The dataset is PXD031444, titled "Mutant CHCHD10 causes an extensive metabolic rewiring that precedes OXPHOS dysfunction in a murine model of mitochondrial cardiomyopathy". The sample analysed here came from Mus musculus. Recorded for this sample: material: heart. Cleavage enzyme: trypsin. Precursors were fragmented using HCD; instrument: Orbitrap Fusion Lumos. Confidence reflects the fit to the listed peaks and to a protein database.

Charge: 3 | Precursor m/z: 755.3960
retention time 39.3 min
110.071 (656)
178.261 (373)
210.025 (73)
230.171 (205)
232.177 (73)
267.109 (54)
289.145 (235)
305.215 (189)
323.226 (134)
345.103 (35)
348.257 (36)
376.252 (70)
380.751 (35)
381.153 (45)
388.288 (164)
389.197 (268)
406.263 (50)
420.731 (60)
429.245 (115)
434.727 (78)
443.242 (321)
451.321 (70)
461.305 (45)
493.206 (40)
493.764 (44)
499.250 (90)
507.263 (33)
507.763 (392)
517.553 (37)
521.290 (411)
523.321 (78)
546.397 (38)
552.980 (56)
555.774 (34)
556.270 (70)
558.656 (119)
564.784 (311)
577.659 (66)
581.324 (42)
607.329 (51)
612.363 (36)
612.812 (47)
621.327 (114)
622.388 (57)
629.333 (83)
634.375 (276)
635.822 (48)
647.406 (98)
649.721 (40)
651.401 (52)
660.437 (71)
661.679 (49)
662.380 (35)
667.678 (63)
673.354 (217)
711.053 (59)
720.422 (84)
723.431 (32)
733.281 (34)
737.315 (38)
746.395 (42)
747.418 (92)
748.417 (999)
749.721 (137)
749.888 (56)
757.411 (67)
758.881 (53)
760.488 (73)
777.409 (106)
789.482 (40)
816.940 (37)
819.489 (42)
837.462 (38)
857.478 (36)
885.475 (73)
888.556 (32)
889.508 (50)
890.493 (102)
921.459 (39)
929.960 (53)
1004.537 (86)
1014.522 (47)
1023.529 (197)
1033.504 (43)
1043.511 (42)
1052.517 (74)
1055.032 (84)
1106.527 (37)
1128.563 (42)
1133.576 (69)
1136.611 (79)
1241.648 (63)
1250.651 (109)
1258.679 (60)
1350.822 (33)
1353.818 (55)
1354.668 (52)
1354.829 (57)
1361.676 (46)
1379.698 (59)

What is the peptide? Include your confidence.
(tmtpro)-TDLNHENLK(tmtpro)GGDDLD
Assignment confidence: confident
Alternatives: none

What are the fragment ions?
H immonium = 110.071, HE internal = 267.109, intact tag = 305.215, GGDD internal = 345.103, NHE internal = 381.153, b1 = 406.263, b5-NH3^2+ = 434.727, b5^2+ = 443.242, b6-NH3^2+ = 499.250, b6^2+ = 507.763, b2 = 521.290, LK(tmtpro) internal = 546.397, b7-H2O^2+ = 555.774, b7-NH3^2+ = 556.270, b7^2+ = 564.784, b8-NH3^2+ = 612.812, b8^2+ = 621.327, b3 = 634.375, NLK(tmtpro) internal = 660.437, K(tmtpro)GGD internal = 662.380, a4 = 720.422, b4 = 748.417, parent-NH3^3+ = 749.721, y11^2+ = 758.881, ENLK(tmtpro) internal = 789.482, b10-NH3^2+ = 857.478, b5 = 885.475, y14^2+ = 929.960, b6 = 1014.522, y7 = 1023.529, b7 = 1128.563, y8 = 1136.611, b8 = 1241.648, y9 = 1250.651, y10 = 1379.698

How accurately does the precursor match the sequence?
Calculated m/z: 755.3932; error: +3.7 ppm.

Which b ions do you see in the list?
b1, b2, b3, b4, b5, b6, b7 and b8.